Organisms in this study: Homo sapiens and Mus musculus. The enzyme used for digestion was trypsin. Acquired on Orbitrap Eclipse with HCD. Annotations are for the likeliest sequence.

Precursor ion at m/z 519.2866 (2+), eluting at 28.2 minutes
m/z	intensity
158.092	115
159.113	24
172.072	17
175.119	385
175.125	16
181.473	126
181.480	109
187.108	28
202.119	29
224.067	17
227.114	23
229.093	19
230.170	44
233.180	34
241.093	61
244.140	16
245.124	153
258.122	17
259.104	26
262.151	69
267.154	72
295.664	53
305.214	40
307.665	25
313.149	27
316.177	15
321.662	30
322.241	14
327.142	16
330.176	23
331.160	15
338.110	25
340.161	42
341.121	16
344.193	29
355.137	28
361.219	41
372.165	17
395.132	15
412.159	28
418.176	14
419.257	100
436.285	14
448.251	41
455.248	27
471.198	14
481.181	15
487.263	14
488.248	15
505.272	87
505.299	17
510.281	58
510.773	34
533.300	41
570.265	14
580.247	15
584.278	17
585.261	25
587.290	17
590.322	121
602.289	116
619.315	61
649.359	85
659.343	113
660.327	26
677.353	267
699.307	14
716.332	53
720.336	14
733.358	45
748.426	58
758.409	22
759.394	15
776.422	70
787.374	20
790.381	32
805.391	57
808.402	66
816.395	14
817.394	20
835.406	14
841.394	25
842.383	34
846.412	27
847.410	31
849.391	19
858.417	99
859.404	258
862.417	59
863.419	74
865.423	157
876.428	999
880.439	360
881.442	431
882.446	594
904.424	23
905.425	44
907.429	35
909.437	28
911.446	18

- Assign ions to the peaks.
  175.119 = y1 +R, 262.151 = y2 +S, 361.219 = y3 +V, 448.251 = y4 +S, 505.272 = y5 +G, 619.315 = y6 +N, 419.257 = b1 +(tmtpro)-N, 533.300 = b2 +N, 590.322 = b3 +G, 677.353 = b4 +S, 776.422 = b5 +V, 158.092 = y1-NH3, 244.140 = y2-H2O, 245.124 = y2-NH3, 344.193 = y3-NH3, 487.263 = y5-H2O, 488.248 = y5-NH3, 602.289 = y6-NH3, 659.343 = b4-H2O, 660.327 = b4-NH3, 758.409 = b5-H2O, 759.394 = b5-NH3, 649.359 = a4, 748.426 = a5, 510.281 = p-H2O^2+, 510.773 = p-NH3^2+, 241.093 = internal NGS-H2O, 259.104 = internal NGS, 331.160 = internal GSVS, 305.214 = cleaved tag

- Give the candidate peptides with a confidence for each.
  (tmtpro)-NNGSVSR (very high, 99%)

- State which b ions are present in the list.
  b1, b2, b3, b4 and b5.

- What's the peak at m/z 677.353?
  Ion: b4. m/z: 677.353. Corresponds to the first 4 residues (NNGS), charge 1+.

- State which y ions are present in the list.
  y1, y2, y3, y4, y5 and y6.

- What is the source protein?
  Immunoglobulin superfamily member 11 (Igsf11, P0C673, Mus musculus), residues 385 to 391.